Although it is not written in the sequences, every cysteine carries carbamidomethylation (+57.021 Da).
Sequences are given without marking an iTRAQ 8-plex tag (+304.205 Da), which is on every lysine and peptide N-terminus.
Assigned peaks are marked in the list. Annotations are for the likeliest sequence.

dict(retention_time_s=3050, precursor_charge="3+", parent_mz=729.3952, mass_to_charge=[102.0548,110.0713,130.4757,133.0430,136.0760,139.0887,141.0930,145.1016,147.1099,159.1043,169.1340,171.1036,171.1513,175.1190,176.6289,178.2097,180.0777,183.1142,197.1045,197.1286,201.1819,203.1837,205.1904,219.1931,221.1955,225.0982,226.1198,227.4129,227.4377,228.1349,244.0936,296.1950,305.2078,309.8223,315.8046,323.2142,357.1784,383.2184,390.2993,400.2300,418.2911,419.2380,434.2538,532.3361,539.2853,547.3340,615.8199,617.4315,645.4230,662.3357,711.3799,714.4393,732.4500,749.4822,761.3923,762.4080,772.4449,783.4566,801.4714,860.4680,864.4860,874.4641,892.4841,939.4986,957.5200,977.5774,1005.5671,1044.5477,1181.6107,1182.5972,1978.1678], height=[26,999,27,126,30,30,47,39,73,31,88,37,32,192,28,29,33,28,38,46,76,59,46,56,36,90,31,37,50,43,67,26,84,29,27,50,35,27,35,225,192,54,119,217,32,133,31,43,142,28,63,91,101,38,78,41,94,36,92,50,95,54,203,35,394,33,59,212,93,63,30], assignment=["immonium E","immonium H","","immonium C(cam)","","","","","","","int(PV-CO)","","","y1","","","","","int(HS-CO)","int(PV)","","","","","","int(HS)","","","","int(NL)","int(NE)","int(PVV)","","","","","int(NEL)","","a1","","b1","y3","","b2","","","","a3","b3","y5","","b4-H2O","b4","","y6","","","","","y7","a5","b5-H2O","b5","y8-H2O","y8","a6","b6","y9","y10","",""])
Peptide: LNLSCIHSPVVNELMR 0.99
Chemical formula: C87[13C]7H160N27[15N]O27S2 | Precursor mass error: -0.8 ppm | Backbone bonds with an ion: 13 of 15 | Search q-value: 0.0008 | Precursor neutral mass: 2185.164 Da | Order taken from the database: N12-E13, L14-M15

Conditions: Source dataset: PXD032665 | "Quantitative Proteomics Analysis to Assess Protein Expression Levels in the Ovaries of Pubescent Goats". In terms of species, the sample is from Capra hircus. Conditions of this sample: strain: Anhui white goat; material: ovary; itraq mix: prepubertal and pubertal ovaries. The digest was prepared with trypsin. What were the spectra measured on? Q Exactive HF.